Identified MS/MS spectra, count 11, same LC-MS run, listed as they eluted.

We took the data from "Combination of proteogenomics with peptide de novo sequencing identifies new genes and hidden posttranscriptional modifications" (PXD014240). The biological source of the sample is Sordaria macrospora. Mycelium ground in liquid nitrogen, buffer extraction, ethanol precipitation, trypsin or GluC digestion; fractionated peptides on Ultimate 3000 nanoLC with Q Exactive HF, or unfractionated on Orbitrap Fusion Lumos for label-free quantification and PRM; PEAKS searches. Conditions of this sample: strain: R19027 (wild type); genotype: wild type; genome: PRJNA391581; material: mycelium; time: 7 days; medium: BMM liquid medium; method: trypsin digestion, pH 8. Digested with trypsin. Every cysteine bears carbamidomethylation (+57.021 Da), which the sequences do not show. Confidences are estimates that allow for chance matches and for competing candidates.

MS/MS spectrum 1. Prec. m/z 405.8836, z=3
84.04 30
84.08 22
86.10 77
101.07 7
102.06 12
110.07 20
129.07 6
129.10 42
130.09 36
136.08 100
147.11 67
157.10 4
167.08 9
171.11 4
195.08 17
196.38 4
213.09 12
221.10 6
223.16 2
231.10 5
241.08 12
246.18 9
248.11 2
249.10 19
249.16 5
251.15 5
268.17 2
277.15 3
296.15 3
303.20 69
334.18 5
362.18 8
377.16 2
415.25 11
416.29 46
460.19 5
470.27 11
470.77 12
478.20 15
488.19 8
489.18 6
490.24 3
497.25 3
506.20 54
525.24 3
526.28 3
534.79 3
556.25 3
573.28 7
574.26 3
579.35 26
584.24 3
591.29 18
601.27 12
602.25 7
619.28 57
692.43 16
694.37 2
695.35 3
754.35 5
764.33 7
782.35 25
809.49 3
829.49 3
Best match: EEQHLYIGVK
Est. probability: 0.99
Modifications: none
Elemental formula: C55H86N14O17
Theoretical neutral mass: 1214.6295 Da
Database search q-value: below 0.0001
Order not fixed by the main ion series: E1-Q3
Peaks accounted for: 84.08: immonium K-17, 86.10: immonium L/I, 101.07: immonium Q, 102.06: a1, 110.07: immonium H, 129.10: y1-18, 130.09: y1-17, 136.08: immonium Y, 147.11: y1, 157.10: int. GV, 171.11: int. IG, 223.16: int. HL-28, 231.10: a2, 241.08: b2-18, 246.18: y2, 249.16: int. LY-28, 251.15: int. HL, 277.15: int. LY, 303.20: y3, 415.25: y7^2, 416.29: y4, 470.77: y8-17^2, 506.20: b4-18, 534.79: y9-18^2, 579.35: y5, 619.28: b5-18, 692.43: y6, 782.35: b6-18, 829.49: y7

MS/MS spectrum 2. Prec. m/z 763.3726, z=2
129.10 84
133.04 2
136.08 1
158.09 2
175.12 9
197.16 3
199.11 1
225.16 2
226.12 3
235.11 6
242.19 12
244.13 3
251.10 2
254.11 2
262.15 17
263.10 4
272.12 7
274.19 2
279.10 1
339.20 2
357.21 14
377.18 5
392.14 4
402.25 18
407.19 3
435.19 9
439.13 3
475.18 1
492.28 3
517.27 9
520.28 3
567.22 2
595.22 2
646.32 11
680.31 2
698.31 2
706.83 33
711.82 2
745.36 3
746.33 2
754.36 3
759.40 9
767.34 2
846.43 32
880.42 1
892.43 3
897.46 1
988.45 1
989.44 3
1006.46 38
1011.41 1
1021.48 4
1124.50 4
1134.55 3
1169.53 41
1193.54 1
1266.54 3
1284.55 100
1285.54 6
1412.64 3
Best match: IKDYCSLEDQVR
Est. probability: 0.99
Modifications: only the fixed ones
Elemental formula: C64H104N18O23S
Theoretical neutral mass: 1524.7242 Da
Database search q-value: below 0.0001
Order not fixed by the main ion series: none
Peaks accounted for: 133.04: immonium C(cam), 136.08: immonium Y, 158.09: y1-17, 175.12: y1, 225.16: b2-17, 242.19: b2, 244.13: int. KD, 251.10: int. DY-28, 274.19: y2, 279.10: int. DY, 339.20: b3-18, 357.21: b3, 402.25: y3, 407.19: int. KDY, 439.13: int. DYC, 492.28: a4, 517.27: y4, 520.28: b4, 567.22: int. KDYC, 646.32: y5, 680.31: b5, 698.31: y11-17^2, 706.83: y11^2, 754.36: precursor-18^2, 759.40: y6, 767.34: b6, 846.43: y7, 880.42: b7, 988.45: y8-18, 989.44: y8-17, 1006.46: y8, 1124.50: b9, 1169.53: y9, 1266.54: y10-18, 1284.55: y10, 1412.64: y11
Likely interfering peptide: DFELEETEEEKK (2+, m/z 763.35): 263.10: b2, 392.14: b3, 892.43: y7, 1021.48: y8, 1134.55: y9

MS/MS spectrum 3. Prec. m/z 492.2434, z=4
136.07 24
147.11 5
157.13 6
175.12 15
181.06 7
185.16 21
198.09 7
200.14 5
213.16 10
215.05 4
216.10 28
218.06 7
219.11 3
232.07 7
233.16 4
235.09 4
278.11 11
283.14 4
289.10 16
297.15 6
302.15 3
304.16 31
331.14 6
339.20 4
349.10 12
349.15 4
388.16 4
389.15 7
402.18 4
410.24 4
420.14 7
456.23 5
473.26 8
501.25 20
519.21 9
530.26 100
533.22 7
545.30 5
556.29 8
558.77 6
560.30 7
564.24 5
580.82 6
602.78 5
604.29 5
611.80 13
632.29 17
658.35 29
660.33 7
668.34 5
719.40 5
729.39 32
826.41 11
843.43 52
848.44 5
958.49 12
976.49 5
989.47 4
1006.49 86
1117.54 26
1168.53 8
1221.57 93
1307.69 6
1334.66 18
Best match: IVACGMISQYNAKPEER
Est. probability: 0.99
Modifications: only the fixed ones
Elemental formula: C83H136N24O27S2
Theoretical neutral mass: 1964.9448 Da
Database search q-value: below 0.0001
Order not fixed by the main ion series: I1-V2, A3-G5, I7-Q9, P14-E15
Peaks accounted for: 175.12: y1, 185.16: a2, 198.09: int. SQ-18, 200.14: int. AK, 213.16: b2, 216.10: int. SQ, 218.06: int. CG, 232.07: int. AC, 278.11: int. YN, 289.10: int. ACG, 302.15: int. GMI, 304.16: y2, 331.14: int. VAC, 349.10: int. CGM, 349.15: int. YNA, 388.16: int. VACG, 420.14: int. ACGM, 501.25: b5, 530.26: y4, 558.77: y9-18^2, 602.78: y10-17^2, 604.29: a6, 632.29: b6, 658.35: y5, 729.39: y6, 826.41: y7-17, 843.43: y7, 989.47: y8-17, 1006.49: y8, 1117.54: y9-17, 1334.66: y11

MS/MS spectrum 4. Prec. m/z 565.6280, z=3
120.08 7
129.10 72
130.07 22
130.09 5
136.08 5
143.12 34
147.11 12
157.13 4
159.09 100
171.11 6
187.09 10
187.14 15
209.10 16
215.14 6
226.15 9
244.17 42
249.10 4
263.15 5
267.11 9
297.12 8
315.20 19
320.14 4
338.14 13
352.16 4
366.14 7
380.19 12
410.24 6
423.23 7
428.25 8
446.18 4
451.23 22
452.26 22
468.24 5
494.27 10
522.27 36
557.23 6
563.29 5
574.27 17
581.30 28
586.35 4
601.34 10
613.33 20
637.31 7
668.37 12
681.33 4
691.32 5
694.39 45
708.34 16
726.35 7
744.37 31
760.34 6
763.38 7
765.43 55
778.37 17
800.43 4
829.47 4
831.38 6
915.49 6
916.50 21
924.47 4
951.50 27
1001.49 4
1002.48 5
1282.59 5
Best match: GLKEQGMWALEHAPK
Est. probability: 0.99
Modifications: none
Elemental formula: C76H119N21O21S
Theoretical neutral mass: 1693.8610 Da
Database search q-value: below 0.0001
Order not fixed by the main ion series: G1-L2, K3-E4, Q5-G6
Peaks accounted for: 129.10: y1-18, 130.09: y1-17, 143.12: a2, 147.11: y1, 159.09: immonium W, 171.11: b2, 209.10: int. HA, 226.15: y2-18, 244.17: y2, 249.10: int. EH-18, 267.11: int. EH, 315.20: y3, 320.14: int. EHA-18, 338.14: int. EHA, 380.19: int. LEH, 410.24: b4-18, 428.25: b4, 451.23: int. ALEH, 452.26: y4, 563.29: y5-18, 581.30: y5, 613.33: b6, 694.39: y6, 744.37: b7, 765.43: y7, 951.50: y8, 1001.49: b9

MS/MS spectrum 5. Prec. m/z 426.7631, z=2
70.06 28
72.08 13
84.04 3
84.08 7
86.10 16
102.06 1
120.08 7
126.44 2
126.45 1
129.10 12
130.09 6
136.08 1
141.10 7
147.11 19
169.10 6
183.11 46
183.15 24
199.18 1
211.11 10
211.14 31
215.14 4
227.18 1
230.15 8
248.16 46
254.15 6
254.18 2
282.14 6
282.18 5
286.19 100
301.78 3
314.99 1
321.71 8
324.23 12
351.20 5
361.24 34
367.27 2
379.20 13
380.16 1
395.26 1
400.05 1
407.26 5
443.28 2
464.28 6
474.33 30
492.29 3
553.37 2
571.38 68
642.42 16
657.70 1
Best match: (pyro)-QVAPLITK
Est. probability: 0.99
Modifications: cyclisation to pyroglutamate on the N-terminus
Elemental formula: C40H69N9O11
Theoretical neutral mass: 851.5117 Da
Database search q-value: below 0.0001
Order not fixed by the main ion series: Q1-V2
Peaks accounted for: 70.06: immonium P, 72.08: immonium V, 84.04: a1, 84.08: immonium K-17, 86.10: immonium L/I, 129.10: y1-18, 130.09: y1-17, 141.10: int. AP-28, 147.11: y1, 169.10: int. AP, 183.11: a2, 183.15: int. PL-28, 199.18: int. LI-28, 211.11: b2, 211.14: int. PL, 215.14: int. IT, 227.18: int. LI, 230.15: y2-18, 248.16: y2, 254.15: a3, 282.14: b3, 282.18: int. APL, 286.19: y5^2, 321.71: y6^2, 324.23: int. PLI, 351.20: a4, 361.24: y3, 379.20: b4, 395.26: int. APLI, 474.33: y4, 553.37: y5-18, 571.38: y5, 642.42: y6

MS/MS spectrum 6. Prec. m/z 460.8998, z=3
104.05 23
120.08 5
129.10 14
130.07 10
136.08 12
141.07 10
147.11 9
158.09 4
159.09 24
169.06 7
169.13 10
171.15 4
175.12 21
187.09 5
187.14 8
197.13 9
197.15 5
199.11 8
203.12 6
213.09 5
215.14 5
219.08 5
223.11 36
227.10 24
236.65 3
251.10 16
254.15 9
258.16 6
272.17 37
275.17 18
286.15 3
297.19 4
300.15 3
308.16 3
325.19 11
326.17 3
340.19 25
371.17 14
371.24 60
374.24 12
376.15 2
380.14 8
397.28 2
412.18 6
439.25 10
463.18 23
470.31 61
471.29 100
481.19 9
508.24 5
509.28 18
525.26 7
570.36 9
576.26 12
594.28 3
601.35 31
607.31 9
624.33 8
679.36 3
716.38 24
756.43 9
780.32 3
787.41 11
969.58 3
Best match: SYETIADMVVPR
Est. probability: 0.99
Modifications: none
Elemental formula: C60H97N15O20S
Theoretical neutral mass: 1379.6755 Da
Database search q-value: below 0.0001
Order not fixed by the main ion series: S1-Y2
Peaks accounted for: 104.05: immonium M, 136.08: immonium Y, 158.09: y1-17, 169.13: int. VP-28, 175.12: y1, 187.14: int. TI-28, 197.13: int. VP, 215.14: int. TI, 223.11: a2, 251.10: b2, 272.17: y2, 300.15: int. IAD, 371.24: y3, 380.14: b3, 463.18: b4-18, 470.31: y4, 481.19: b4, 576.26: b5-18, 594.28: b5, 601.35: y5, 716.38: y6, 787.41: y7
Likely interfering peptide: ANPELVWVPVGAK (3+, m/z 460.59): 147.11: y1, 275.17: y3, 374.24: y4, 412.18: b4, 471.29: y5, 525.26: b5, 570.36: y6, 624.33: b6

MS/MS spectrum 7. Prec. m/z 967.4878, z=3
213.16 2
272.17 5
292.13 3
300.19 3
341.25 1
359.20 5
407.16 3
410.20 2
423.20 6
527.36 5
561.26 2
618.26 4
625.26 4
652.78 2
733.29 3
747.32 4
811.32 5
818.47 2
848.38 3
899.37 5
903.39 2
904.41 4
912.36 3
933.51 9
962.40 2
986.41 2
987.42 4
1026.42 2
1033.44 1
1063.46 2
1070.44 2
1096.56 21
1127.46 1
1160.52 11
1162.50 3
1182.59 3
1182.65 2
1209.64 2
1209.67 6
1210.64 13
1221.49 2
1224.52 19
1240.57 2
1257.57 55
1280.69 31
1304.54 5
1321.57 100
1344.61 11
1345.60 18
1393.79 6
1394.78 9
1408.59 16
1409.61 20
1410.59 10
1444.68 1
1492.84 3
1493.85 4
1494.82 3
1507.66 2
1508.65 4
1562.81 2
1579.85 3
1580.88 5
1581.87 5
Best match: KLVSVYQDYIALVSPPTNTGESDTM(ox)R
Est. probability: 0.99
Modifications: oxidation on M25
Elemental formula: C126H202N32O44S
Theoretical neutral mass: 2899.4273 Da
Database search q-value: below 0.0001
Order not fixed by the main ion series: K1-V3, S4-V5, Y6-Q7, G20-E21, S22-D23, T24-R26
Peaks accounted for: 213.16: int. LV, 292.13: int. YQ, 300.19: int. LVS, 341.25: b3, 359.20: y3-64, 407.16: int. YQD, 410.20: int. PPTN, 423.20: y3, 527.36: b5, 561.26: y5-64, 625.26: y5, 652.78: y12-17^2, 747.32: y7-64, 811.32: y7, 818.47: b7, 848.38: y8-64, 912.36: y8, 933.51: b8, 1026.42: y9, 1063.46: y10-64, 1096.56: b9, 1127.46: y10, 1209.64: b10, 1224.52: y11, 1257.57: y12-64, 1280.69: b11, 1304.54: y12-17, 1321.57: y12, 1393.79: b12, 1408.59: y13, 1492.84: b13, 1493.85: b13 13C, 1507.66: y14, 1579.85: b14

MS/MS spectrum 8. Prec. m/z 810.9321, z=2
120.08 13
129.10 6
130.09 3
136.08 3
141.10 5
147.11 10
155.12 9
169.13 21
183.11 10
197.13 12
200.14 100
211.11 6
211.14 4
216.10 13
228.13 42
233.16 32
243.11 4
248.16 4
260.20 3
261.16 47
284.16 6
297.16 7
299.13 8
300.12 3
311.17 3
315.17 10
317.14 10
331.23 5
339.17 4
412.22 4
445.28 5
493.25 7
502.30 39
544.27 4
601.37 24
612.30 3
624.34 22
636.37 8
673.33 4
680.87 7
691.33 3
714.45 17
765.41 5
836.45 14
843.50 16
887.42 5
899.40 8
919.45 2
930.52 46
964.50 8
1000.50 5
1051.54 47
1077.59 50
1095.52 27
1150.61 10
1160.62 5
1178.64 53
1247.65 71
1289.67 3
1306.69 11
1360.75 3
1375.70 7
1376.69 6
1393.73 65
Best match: NISQTFSELVGNALK
Est. probability: 0.99
Modifications: none
Elemental formula: C71H117N19O24
Theoretical neutral mass: 1619.8519 Da
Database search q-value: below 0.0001
Order not fixed by the main ion series: N1-I2
Peaks accounted for: 120.08: immonium F, 129.10: y1-18, 130.09: y1-17, 147.11: y1, 200.14: a2, 211.11: b2-17, 216.10: int. SQ, 228.13: b2, 243.11: int. GNA, 260.20: y2, 297.16: b3-18, 299.13: int. SQT-18, 315.17: b3, 317.14: int. SQT, 331.23: y3, 445.28: y4, 502.30: y5, 544.27: b5, 601.37: y6, 673.33: b6-18, 714.45: y7, 843.50: y8, 930.52: y9, 1077.59: y10, 1160.62: y11-18, 1178.64: y11, 1289.67: y12-17, 1306.69: y12, 1375.70: y13-18, 1393.73: y13
Likely interfering peptide: FLLPVSQAEFQLTK (2+, m/z 810.95): 248.16: y2, 261.16: b2, 636.37: y5, 836.45: y7, 1051.54: y9, 1150.61: y10, 1360.75: y12

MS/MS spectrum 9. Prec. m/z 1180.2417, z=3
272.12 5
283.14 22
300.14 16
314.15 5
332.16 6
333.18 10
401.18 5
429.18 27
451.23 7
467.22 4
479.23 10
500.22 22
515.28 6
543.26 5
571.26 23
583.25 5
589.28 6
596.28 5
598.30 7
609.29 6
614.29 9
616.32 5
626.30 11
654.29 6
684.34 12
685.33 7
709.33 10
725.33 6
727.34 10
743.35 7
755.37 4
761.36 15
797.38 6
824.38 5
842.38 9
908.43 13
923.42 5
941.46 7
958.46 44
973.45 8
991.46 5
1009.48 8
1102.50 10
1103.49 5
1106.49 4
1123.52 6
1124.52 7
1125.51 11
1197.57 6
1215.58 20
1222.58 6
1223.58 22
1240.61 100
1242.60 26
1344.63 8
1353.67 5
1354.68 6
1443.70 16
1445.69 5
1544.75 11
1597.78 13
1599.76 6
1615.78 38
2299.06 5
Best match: TGKDLTNGGEEIEVTAPMAEAALPGQPSFFFTNV
Est. probability: 0.90
Modifications: none
Elemental formula: C157H240N38O53S
Theoretical neutral mass: 3537.6974 Da
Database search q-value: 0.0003
Order not fixed by the main ion series: T1-L5, N7-E10, P17-A22, P24-Q26, P27-F31, T32-V34
Peaks accounted for: 272.12: int. AEA, 283.14: int. PGQ, 300.14: int. APM, 314.15: int. PSF-18, 332.16: int. PSF, 333.18: y3, 401.18: int. TAPM, 429.18: int. PMAE, 467.22: int. PGQPS, 479.23: int. PSFF, 500.22: int. PMAEA, 515.28: b5, 543.26: int. FFFT, 571.26: int. PMAEAA, 609.29: y5-18, 614.29: int. PGQPSF, 616.32: b6, 626.30: int. PSFFF, 727.34: int. PSFFFT, 941.46: y8-17, 958.46: y8, 973.45: b10, 1102.50: b11, 1197.57: b12-18, 1215.58: b12, 1222.58: y11-18, 1223.58: y11-17, 1240.61: y11, 1344.63: b13, 1353.67: y12, 1354.68: y12 13C, 1443.70: b14, 1544.75: b15, 1597.78: b16-18, 1615.78: b16

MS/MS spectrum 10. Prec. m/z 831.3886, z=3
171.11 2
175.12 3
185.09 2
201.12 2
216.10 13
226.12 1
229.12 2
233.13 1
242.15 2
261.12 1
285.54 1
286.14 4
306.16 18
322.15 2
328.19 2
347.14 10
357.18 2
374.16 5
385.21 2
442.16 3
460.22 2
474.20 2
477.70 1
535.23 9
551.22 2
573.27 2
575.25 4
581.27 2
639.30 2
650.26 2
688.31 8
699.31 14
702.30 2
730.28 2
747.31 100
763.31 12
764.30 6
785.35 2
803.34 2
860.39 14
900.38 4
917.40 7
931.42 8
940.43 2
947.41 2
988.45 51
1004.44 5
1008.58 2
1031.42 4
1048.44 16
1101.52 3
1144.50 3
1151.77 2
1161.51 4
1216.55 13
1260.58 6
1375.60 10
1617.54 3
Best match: TNMLDIDNM(ox)LVDIGAIPDNDMR
Est. probability: 0.99
Modifications: oxidation on M9
Elemental formula: C102H170N28O38S3
Theoretical neutral mass: 2491.1393 Da
Order not fixed by the main ion series: T1-N2, I6-N8, M9-V11, N19-D20
Peaks accounted for: 171.11: int. IG, 175.12: y1, 201.12: int. LD-28, 216.10: b2, 229.12: int. LD, 242.15: int. IGA, 286.14: int. DIG, 306.16: y2, 328.19: int. LVD, 347.14: b3, 357.18: int. DIGA, 374.16: y6^2, 385.21: int. VDIG, 442.16: int. PDND, 460.22: b4, 474.20: int. NMLD, 535.23: y4, 575.25: b5, 650.26: y5, 730.28: y6-17, 747.31: y6, 785.35: b7-18, 860.39: y7, 900.38: b8-17, 917.40: b8, 931.42: y8, 988.45: y9, 1101.52: y10, 1216.55: y11

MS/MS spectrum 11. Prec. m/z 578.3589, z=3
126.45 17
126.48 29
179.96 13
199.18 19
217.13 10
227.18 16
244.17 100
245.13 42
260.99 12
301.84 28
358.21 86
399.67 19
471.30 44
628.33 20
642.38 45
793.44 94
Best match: LLPFILPPSLGLLDPK
Est. probability: 0.90
Modifications: none
Elemental formula: C86H141N17O20
Theoretical neutral mass: 1732.0539 Da
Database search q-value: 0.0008
Order not fixed by the main ion series: P3-F4, I5-L10, G11-D14, P15-K16
Peaks accounted for: 199.18: a2, 227.18: b2, 244.17: y2, 358.21: int. LPF, 471.30: b4, 642.38: y6